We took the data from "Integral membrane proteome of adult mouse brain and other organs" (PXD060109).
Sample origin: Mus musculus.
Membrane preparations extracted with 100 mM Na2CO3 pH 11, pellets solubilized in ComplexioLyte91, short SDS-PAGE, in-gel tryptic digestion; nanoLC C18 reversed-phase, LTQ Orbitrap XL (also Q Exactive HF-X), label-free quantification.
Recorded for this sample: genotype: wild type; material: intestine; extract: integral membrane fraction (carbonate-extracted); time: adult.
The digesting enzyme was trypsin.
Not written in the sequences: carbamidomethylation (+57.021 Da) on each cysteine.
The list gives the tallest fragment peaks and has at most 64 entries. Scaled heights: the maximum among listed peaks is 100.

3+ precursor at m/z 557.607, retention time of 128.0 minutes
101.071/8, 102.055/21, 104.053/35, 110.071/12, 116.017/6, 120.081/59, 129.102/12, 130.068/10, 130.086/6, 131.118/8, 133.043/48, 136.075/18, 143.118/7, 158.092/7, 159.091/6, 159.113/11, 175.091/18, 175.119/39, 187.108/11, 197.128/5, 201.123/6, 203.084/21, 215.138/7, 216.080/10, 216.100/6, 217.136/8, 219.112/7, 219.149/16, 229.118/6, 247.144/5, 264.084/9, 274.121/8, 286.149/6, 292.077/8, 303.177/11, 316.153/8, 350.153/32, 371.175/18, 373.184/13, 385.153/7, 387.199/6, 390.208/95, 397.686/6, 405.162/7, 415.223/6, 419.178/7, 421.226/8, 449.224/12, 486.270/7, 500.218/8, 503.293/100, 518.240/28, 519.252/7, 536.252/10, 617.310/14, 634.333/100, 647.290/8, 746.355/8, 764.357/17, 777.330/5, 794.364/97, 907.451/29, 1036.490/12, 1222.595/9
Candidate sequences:
1. MAFVSVELCMISQR (0.99)
Molecular formula: C71H119N19O21S3; Monoisotopic mass: 1669.7990 Da; Explained intensity: 83%; Organism: Mus musculus; Stretches of unproven order: M1-A2
Marked peaks: 101.07 = Imm-Q; 102.06 = Imm-E; 104.05 = Imm-M; 120.08 = Imm-F; 133.04 = Imm-C(cam); 158.09 = y1-NH3; 159.11 = int(VS-CO); 175.09 = a2; 175.12 = y1; 187.11 = int(VS); 201.12 = int(IS); 203.08 = b2; 219.11 = int(AF); 219.15 = int(FV-CO); 229.12 = int(VE); 247.14 = int(FV); 264.08 = int(CM-CO); 274.12 = int(LC); 286.15 = y2-NH3; 292.08 = int(CM); 303.18 = y2; 350.15 = b3; 373.18 = y3-NH3; 390.21 = y3; 397.69 = y6++; 405.16 = int(LCM); 421.23 = a4; 449.22 = b4; 486.27 = y4-NH3; 503.29 = y4; 518.24 = b5-H2O; 536.25 = b5; 617.31 = b6-H2O; 634.33 = y5; 746.36 = b7-H2O; 764.36 = b7; 777.33 = y6-NH3; 794.36 = y6; 907.45 = y7; 1036.49 = y8; 1222.60 = y10